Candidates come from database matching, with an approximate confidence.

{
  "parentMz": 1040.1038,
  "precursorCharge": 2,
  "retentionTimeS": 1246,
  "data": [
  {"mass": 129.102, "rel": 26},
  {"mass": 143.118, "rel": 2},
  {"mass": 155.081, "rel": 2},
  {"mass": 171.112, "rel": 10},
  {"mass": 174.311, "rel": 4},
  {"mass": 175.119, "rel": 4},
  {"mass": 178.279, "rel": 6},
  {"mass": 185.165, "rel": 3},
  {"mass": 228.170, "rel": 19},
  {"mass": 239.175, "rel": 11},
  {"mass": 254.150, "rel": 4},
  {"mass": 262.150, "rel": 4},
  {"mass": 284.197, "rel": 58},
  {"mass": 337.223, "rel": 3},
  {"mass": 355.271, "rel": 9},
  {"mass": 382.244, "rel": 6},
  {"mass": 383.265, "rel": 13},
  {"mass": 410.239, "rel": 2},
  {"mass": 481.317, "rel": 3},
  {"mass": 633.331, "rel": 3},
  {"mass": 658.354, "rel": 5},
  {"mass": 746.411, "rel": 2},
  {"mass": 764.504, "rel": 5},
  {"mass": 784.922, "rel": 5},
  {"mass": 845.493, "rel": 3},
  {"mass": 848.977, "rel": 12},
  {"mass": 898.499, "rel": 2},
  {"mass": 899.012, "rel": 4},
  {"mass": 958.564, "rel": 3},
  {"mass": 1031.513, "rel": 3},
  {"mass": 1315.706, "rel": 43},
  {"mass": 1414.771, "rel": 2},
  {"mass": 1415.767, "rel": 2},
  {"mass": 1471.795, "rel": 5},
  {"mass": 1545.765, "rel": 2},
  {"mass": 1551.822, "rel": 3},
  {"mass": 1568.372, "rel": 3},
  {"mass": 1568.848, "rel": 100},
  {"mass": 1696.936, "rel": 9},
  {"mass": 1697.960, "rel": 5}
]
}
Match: VAIVKPGVPMEIVLNKESR
Probability correct: 99%
Modified residues: none
Intensity explained: 82%
From protein: Hypoxia up-regulated protein 1 (Hyou1, Q9JKR6)
Observed mass: 2078.193 Da
Order not shown by the fragments: V1-A2, P9-E11, N15-E17
What each peak is:
- y(1), 175.119
- y(2), 262.150
- y(5), 633.331
- y(6), 746.411
- y(7), 845.493
- y(8), 958.564
- y(11), 1315.706
- y(11)++, 658.354
- y(12), 1414.771
- y(13), 1471.795
- y(14), 1568.848
- y(14)++, 784.922
- y(15), 1696.936
- y(15)++, 848.977
- y(16)++, 898.499
- b(2), 171.112
- b(3), 284.197
- b(4), 383.265
- b(8), 764.504
- y(14)-NH3, 1551.822
- a(2), 143.118
- a(4), 355.271
- int PG, 155.081
- int VK, 228.170
- int PGV, 254.150
- int VKPG, 382.244
- y(12) isotope, 1415.767

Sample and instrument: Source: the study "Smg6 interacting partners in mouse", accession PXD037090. The sample was prepared from Mus musculus. Experimental condition: material: chromatoid body from testis; genotype: Smg6 germ-cell conditional knockout (Ngn3-Cre); extract: DDX4 immunoprecipitation (chromatoid body isolation). The protease used was trypsin. MS/MS on LTQ Orbitrap Elite, fragmentation by HCD.